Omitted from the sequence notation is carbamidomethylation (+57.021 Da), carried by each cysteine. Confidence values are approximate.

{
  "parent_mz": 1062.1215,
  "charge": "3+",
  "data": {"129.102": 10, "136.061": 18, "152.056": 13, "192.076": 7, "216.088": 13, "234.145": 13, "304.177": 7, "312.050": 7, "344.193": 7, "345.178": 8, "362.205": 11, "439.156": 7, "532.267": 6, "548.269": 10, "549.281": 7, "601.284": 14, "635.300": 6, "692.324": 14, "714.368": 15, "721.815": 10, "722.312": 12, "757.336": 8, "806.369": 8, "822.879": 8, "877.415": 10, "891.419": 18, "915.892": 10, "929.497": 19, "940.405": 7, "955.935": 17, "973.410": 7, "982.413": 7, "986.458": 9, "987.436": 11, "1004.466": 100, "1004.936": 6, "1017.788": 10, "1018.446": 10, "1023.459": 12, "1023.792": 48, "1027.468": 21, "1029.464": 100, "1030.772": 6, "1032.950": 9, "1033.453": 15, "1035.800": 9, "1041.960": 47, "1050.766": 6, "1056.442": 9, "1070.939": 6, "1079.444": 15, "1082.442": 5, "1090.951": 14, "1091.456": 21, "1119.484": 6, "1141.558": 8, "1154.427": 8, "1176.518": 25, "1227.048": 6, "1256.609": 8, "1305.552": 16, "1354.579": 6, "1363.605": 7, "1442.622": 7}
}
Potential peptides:
1. FRNNS[Phospho]LSKPDDSTEAHEGDPTNGSGEQSK | probable
2. FRNNSLS[Phospho]KPDDSTEAHEGDPTNGSGEQSK | unlikely
Calculated monoisotopic mass: 3183.3378 Da | Error: +1.5 ppm | Explained intensity: 78% | Backbone bonds with an ion: 17 of 28 | Protein match: SAM domain-containing protein SAMSN-1 (SAMSN1, Q9NSI8) | Position in protein: 30-58 | Taxon: Homo sapiens | Residues the ladder does not order: F1-R2, S5-K8, P9-D10, S12-E14, P20-T21, G25-E26, S28-K29
Ions assigned (best match): 234.145 [y2]; 362.205 [y3]; 548.269 [y5]; 635.300 [y6]; 692.324 [y7]; 806.369 [y8]; 1004.466 [y10]; 1119.484 [y11]; 1176.518 [y12]; 1305.552 [y13]; 1442.622 [y14]; 721.815 [y14^2+]; 757.336 [y15^2+]; 915.892 [y18^2+]; 973.410 [y19^2+]; 1079.444 [y21^2+]; 304.177 [b2]; 532.267 [b4]; 1027.468 [b8]; 1354.579 [b11]; 940.405 [b16^2+]; 1004.936 [b17^2+]; 1033.453 [b18^2+]; 1090.951 [b19^2+]; 129.102 [y1-H2O]; 344.193 [y3-H2O]; 345.178 [y3-NH3]; 986.458 [y10-H2O]; 987.436 [y10-NH3]; 1070.939 [y21-NH3^2+]; 601.284 [b5-H3PO4]; 714.368 [b6-H3PO4]; 929.497 [b8-H3PO4]; 1141.558 [b10-H3PO4]; 1256.609 [b11-H3PO4]; 822.879 [b15-H3PO4^2+]; 891.419 [b16-H3PO4^2+]; 955.935 [b17-H3PO4^2+]; 1041.960 [b19-H3PO4^2+]; 1082.442 [b19-NH3^2+]; 1029.464 [prec-H3PO4^3+]; 1056.442 [prec-NH3^3+]; 439.156 [int HEGD]; 549.281 [y5 iso1]; 722.312 [y14^2+ iso1]; 1091.456 [b19^2+ iso1]

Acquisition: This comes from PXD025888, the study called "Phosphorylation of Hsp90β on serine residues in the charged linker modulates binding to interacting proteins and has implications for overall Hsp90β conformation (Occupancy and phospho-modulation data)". organism=Homo sapiens. Instrument used: Orbitrap Fusion.